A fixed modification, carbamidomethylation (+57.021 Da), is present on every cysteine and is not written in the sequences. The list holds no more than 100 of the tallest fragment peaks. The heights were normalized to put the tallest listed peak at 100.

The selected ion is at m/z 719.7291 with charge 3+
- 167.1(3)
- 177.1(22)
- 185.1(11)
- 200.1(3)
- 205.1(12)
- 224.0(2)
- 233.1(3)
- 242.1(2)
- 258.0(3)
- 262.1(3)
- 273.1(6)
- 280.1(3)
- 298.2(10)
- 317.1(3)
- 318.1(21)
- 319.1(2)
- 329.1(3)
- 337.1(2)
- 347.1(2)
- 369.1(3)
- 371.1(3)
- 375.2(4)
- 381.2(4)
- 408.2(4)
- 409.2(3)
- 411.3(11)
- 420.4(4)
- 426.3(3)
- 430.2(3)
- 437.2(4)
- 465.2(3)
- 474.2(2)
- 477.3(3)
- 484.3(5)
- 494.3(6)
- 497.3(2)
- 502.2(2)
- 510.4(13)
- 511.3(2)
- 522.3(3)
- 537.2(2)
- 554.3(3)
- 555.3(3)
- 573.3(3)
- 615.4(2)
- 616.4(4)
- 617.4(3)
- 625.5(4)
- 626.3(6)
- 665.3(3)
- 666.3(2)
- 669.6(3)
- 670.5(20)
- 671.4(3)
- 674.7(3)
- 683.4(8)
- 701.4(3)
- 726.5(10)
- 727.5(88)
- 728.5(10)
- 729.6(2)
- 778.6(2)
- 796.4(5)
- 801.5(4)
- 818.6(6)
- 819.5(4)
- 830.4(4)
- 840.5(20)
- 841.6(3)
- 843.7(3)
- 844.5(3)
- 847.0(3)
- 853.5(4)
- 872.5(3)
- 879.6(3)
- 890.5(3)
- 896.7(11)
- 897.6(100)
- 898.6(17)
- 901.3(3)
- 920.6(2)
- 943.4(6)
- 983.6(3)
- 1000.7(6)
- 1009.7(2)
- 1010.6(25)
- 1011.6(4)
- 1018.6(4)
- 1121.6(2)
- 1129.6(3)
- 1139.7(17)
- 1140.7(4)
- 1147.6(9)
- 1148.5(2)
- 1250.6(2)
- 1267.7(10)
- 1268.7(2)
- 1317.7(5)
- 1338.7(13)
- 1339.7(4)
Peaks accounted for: {"167.1": "y1-H2O", "177.1": "a2", "185.1": "y1", "205.1": "b2", "298.2": "y2", "318.1": "b3", "411.3": "y3", "465.2": "b4", "510.4": "y4", "511.3": "y4 isotope", "522.3": "b5", "670.5": "y5", "671.4": "y5 isotope", "726.5": "y13 2+", "727.5": "y6", "728.5": "y6 isotope", "801.5": "b8-H2O", "818.6": "y15 2+", "840.5": "y7", "841.6": "y7 isotope", "847.0": "y16 2+", "872.5": "b9-H2O", "890.5": "b9", "897.6": "y8", "898.6": "y8 isotope", "920.6": "y17 2+", "1010.6": "y9", "1011.6": "y9 isotope", "1018.6": "b10", "1129.6": "b11-H2O", "1139.7": "y10", "1140.7": "y10 isotope", "1147.6": "b11", "1148.5": "b11 isotope", "1267.7": "y11", "1268.7": "y11 isotope", "1317.7": "b13", "1338.7": "y12", "1339.7": "y12 isotope"}
Likeliest peptide: GFLFGPSLAQELGLGCVLIR[Label:13C(6)15N(4)] 99%
Modifications: a heavy SILAC label on R20; Monoisotopic mass: 2156.1692 Da; Precursor mass error: -1.7 ppm; Intensity explained: 71%; Cleavages seen: 17 of 19; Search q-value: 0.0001; Species: Homo sapiens; Precursor neutral mass: 2156.165 Da

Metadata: Species: Homo sapiens. SILAC-labelled HEK293 Flp-In T-REx cells, siRNA knockdown for 72 h, equal lysate amounts mixed, urea lysis, reduction/alkylation, tryptic in-solution digestion; Vanquish Neo UHPLC coupled to Orbitrap Ascend Tribrid. The sample: strain: HEK293 Flp-In T-REx; material: whole cell lysate; medium: SILAC DMEM high glucose with 10% dialyzed FBS; time: 72 h after siRNA transfection; silac mix: TRABD siRNA versus non-targeting siRNA. Cleavage enzyme: trypsin. The spectra come from Orbitrap Ascend, and fragmentation was by HCD. Fragments were measured at unit resolution, so match them within 0.5 m/z.